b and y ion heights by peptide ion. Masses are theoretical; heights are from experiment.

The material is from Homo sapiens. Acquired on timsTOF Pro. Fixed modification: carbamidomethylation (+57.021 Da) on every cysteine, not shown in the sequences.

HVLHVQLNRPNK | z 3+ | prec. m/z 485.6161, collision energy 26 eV
237.135 175 b2
244.142 349 b4(2+)
293.677 308 b5(2+)
350.219 368 b3
357.706 513 b6(2+)
358.208 286 y3
414.248 171 b7(2+)
435.251 189 y7(2+)
471.269 230 b8(2+)
484.785 195 y8(2+)
487.278 999 b4
514.310 188 y4
553.315 379 y9(2+)
586.346 375 b5
609.857 197 y10(2+)
628.353 594 y5
654.868 167 b11(2+)
659.391 368 y11(2+)
714.405 152 b6
741.437 754 y6
827.489 97 b7
869.495 396 y7
941.532 63 b8
968.564 330 y8
1105.623 65 y9

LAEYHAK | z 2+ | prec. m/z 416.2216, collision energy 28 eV
218.150 173 y2
355.209 289 y3
518.272 191 y4
614.293 178 b5
647.315 867 y5
685.330 86 b6
718.352 999 y6

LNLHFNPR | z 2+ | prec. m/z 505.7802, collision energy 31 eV
228.134 494 b2
272.172 352 y2
341.218 247 b3
386.215 231 y3
478.277 328 b4
533.283 682 y4
625.346 263 b5
670.342 999 y5
739.389 134 b6
783.426 494 y6
897.469 338 y7

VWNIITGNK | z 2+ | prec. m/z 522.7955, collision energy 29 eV
400.198 425 b3
419.225 575 y4
513.282 316 b4
532.309 982 y5
645.393 958 y6
759.436 999 y7
945.515 75 y8

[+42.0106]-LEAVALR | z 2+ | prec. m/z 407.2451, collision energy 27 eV
285.145 968 b2
288.203 648 y2
359.240 757 y3
458.309 999 y4
529.346 921 y5
658.388 359 y6

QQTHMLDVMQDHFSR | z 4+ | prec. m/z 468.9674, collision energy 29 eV
262.151 380 y2
273.643 999 y4(2+)
358.172 267 b3
409.219 786 y3
460.706 476 y7(2+)
477.229 364 b8(2+)
546.278 527 y4
624.296 515 y10(2+)
661.305 895 y5
689.816 329 y11(2+)
789.364 441 y6
920.404 438 y7
1019.473 275 y8
1134.500 178 y9

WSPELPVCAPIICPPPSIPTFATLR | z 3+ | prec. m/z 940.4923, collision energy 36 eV
403.232 999 y7(2+)
551.816 949 y10(2+)
613.298 565 b5
648.869 698 y12(2+)
728.884 565 y13(2+)
805.457 515 y7
809.419 427 b7
890.495 899 y16(2+)
1040.487 647 b9
1102.625 364 y10
1137.540 226 b10
1199.678 540 y11
1250.624 145 b11
1296.731 421 y12
1523.739 440 b13

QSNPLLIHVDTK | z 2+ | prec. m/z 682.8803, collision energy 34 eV
462.256 724 y4
599.315 999 y5
712.399 706 y6
766.446 660 b7
825.483 770 y7
938.567 486 y8
1035.620 760 y9
1117.600 312 b10

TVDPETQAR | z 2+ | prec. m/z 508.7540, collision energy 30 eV
413.203 959 b4
475.262 591 y4
542.246 456 b5
643.293 536 b6
701.358 999 y6
816.385 679 y7
842.389 671 b8

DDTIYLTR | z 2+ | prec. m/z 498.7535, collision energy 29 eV
231.061 169 b2
276.167 170 y2
332.109 145 b3
389.251 183 y3
445.193 157 b4
552.314 638 y4
608.256 75 b5
665.398 842 y5
766.446 999 y6
881.473 115 y7

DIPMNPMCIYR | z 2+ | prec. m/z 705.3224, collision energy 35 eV
338.182 267 y2
451.266 173 y3
611.297 244 y4
742.337 267 y5
839.390 999 y6
953.433 684 y7
1084.474 133 y8
1181.526 318 y9

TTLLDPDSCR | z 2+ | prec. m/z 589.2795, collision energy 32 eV
422.182 202 y3
537.209 422 y4
634.261 683 y5
749.288 999 y6
862.372 509 y7
975.456 50 y8

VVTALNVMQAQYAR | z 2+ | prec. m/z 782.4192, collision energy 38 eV
484.313 395 b5
697.424 395 b7
736.374 806 y6
867.414 999 y7
966.483 411 y8
1080.526 504 y9
1365.694 243 y12